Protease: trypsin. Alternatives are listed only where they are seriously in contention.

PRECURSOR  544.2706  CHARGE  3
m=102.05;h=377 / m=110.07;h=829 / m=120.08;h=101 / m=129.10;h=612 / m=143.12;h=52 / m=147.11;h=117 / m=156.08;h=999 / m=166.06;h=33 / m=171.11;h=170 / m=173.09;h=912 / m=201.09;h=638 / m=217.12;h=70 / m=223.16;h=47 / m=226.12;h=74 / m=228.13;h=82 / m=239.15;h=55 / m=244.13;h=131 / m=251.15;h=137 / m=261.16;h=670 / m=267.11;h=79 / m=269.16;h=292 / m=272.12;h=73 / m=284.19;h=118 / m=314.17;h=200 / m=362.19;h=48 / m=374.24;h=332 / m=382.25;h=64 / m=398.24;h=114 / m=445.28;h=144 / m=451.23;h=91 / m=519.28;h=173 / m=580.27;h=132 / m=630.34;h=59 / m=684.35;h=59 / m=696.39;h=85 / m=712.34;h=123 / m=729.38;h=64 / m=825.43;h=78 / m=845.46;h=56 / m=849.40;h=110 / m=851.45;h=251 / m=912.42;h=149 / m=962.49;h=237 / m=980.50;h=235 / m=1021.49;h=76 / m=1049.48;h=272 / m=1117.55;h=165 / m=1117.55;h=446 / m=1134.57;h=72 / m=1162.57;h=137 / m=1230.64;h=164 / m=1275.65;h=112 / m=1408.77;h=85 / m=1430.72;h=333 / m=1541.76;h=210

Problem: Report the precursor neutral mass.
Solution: It is 1629.790 Da, since (m/z − 1.00728) × 3 gives that value.

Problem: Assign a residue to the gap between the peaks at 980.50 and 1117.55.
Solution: Peak-to-peak difference 137.05; matches histidine (H), residue mass 137.06.

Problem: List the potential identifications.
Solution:
* AEAEIHEGFQHLLH | 99%

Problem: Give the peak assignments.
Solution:
- imm. E, 102.05
- imm. H, 110.07
- imm. F, 120.08
- y1, 156.08
- a2, 173.09
- b2, 201.09
- a3, 244.13
- y2-H2O, 251.15
- int(HE), 267.11
- y2, 269.16
- b3, 272.12
- int(AEI), 314.17
- y3, 382.25
- int(AEIH), 451.23
- y5-NH3, 630.34
- y7, 851.45
- y8-H2O, 962.49
- y8, 980.50
- y9, 1117.55
- y10, 1230.64
- y12, 1430.72
- y13-H2O, 1541.76

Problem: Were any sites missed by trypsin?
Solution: None were missed.